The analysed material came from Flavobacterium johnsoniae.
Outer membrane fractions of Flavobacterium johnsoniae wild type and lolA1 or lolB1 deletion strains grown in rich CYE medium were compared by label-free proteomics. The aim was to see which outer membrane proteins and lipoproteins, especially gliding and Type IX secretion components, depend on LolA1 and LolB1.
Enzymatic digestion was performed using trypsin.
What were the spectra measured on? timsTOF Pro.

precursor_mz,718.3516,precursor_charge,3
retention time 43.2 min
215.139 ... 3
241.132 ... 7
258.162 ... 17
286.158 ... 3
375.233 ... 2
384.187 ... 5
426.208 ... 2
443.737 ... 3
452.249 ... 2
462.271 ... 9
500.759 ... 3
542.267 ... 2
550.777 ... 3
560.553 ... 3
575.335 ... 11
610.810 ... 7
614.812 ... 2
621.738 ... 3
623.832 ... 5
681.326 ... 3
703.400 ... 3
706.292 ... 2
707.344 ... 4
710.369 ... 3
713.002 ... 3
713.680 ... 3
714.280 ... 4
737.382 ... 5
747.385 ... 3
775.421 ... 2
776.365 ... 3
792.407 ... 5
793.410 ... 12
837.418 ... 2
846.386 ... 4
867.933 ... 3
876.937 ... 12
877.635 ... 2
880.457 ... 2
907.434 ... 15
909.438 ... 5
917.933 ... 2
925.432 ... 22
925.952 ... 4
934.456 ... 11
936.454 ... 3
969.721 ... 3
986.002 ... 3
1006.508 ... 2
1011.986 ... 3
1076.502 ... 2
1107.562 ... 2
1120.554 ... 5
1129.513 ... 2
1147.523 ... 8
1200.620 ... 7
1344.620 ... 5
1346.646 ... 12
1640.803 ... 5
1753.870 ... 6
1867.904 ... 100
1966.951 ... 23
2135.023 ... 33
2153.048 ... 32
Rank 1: WVDINRFDTVDGC[Carbamidomethyl]ISSLR
Chance of being right: 99%
Chemical formula: C93H145N27O30S; Calculated monoisotopic mass: 2152.0371 Da; Matched intensity: 57%; Cleavages seen: 9 of 17; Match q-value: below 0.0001; Protein match: tRNA (guanosine(18)-2'-O)-methyltransferase (trmH, A0A1M6WMH3); Protein positions: 83-100; Species: Flavobacterium johnsoniae; Residues the ladder does not order: I4-D8, G12-I14, S16-R18
Peaks accounted for:
258.162  a2
286.158  b2
375.233  y3
462.271  y4
614.812  b10-18^2
681.326  b11^2
792.407  y7
846.386  b14^2
867.933  y15-18^2
876.937  y15^2
907.434  y8
925.432  y16-18^2
925.952  y16-17^2
934.456  y16^2
1006.508  y9
1107.562  y10
1344.620  b11-17
1867.904  y16
1966.951  y17
2153.048  precursor